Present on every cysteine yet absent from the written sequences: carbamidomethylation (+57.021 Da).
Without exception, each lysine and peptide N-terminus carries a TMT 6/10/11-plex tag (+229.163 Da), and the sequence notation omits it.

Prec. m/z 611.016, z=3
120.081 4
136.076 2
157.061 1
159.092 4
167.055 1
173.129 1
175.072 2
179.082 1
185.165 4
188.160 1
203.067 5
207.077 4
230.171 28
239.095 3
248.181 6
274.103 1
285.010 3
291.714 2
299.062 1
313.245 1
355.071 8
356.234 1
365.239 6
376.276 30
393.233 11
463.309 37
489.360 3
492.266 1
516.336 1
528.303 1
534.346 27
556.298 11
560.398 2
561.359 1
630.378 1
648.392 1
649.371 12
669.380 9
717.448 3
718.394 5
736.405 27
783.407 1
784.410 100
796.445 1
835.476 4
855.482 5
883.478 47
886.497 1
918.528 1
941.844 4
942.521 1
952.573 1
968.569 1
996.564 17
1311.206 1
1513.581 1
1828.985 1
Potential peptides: {"YYLDVLVSDASK": "99%"}
Intensity explained: 84% | Cleavages seen: 11 of 11 | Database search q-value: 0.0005 | Protein: tRNA (guanine(10)-N(2))-methyltransferase TRMT11 (TRMT11, Q7Z4G4) | Residues: 282-293 | Organism: Homo sapiens | Order not shown by the fragments: none
Peak labels: 376.276 y1 | 463.309 y2 | 534.346 y3 | 649.371 y4 | 736.405 y5 | 835.476 y6 | 393.233 b1 | 556.298 b2 | 669.380 b3 | 784.410 b4 | 883.478 b5 | 996.564 b6 | 516.336 y3-H2O | 718.394 y5-H2O | 365.239 a1 | 528.303 a2 | 855.482 a5 | 968.569 a6 | 175.072 SD-CO internal | 203.067 SD internal | 274.103 SDA internal | 136.076 imm Y | 230.171 whole tag

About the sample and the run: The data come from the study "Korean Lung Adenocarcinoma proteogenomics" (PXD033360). Species: Homo sapiens. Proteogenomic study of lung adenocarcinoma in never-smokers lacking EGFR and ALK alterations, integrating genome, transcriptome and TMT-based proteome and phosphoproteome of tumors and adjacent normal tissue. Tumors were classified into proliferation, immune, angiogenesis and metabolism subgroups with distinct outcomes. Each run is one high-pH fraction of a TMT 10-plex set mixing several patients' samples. Sample details: material: lung tissue; clinical group: never-smoker lung adenocarcinoma without EGFR or ALK alteration; extract: tryptic peptides, high-pH reversed-phase fraction, global proteome; fraction: 9. Proteolysis was carried out with trypsin. The measurements used Q Exactive as the mass spectrometer and HCD for fragmentation.